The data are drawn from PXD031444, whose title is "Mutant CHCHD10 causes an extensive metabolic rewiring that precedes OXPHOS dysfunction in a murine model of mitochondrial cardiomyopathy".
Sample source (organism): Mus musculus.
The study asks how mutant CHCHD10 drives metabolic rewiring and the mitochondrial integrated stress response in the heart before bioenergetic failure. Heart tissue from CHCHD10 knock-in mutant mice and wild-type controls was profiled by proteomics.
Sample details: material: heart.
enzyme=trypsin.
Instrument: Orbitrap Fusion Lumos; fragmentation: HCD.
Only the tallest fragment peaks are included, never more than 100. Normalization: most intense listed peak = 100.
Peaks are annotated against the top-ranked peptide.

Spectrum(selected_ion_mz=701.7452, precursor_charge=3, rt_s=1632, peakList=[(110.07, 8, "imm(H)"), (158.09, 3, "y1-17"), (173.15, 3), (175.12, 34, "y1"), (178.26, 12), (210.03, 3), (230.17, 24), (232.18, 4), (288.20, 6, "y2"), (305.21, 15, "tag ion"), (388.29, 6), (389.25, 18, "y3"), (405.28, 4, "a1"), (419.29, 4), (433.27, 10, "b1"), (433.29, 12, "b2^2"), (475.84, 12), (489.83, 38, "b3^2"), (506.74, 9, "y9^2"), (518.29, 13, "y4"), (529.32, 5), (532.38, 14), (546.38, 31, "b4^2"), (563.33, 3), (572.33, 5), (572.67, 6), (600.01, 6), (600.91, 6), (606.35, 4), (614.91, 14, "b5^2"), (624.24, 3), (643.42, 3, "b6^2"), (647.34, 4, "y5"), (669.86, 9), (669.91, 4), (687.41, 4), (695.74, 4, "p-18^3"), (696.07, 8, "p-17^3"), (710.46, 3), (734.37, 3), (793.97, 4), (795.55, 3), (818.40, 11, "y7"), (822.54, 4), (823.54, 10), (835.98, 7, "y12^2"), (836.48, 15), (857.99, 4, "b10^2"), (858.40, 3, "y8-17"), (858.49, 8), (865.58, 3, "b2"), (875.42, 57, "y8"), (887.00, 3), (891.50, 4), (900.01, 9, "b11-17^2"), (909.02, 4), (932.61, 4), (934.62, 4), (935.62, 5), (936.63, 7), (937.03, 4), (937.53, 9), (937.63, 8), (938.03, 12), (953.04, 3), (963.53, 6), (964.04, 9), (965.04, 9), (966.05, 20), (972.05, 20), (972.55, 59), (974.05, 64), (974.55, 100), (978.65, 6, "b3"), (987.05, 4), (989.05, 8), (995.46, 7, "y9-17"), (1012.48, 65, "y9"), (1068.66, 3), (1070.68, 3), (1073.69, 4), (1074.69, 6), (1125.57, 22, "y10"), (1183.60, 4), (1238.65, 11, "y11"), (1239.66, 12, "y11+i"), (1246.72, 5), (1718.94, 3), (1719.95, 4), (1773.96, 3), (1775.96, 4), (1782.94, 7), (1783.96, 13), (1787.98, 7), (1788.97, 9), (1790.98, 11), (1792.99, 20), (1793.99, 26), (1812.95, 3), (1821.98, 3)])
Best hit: [TMTpro]-QK[TMTpro]LIHGGNEETLR
Conf.: 99%
Mods: a TMTpro tag on the N-terminus and a TMTpro tag on K2
Molecular formula: C79[13C]14H157N23[15N]4O27
Monoisotopic mass: 2102.2093 Da
Precursor error: +2.1 ppm
Bonds covered: 11 of 12
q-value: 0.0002
Protein: Carnitine O-palmitoyltransferase 2, mitochondrial (Cpt2, P52825)
Location: 304-316
Observed mass: 2102.214 Da